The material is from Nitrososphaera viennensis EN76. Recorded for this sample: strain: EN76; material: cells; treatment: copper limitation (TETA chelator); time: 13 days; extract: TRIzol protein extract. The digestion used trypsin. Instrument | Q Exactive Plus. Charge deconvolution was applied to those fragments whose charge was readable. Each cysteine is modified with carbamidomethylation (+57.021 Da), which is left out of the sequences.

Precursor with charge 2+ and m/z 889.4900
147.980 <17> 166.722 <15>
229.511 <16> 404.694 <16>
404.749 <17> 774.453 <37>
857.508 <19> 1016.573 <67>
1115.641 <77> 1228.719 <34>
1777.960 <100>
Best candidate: STLTM(+15.99)IVIEGQGEKKK
Probability correct: 0.90
Formula: C76H136N20O26S; Precursor mass error: -0.0 ppm; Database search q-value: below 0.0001; Precursor neutral mass: 1776.965 Da
Annotation:
1115.641,y10
1016.573,y9
774.453,y7
1228.719,y11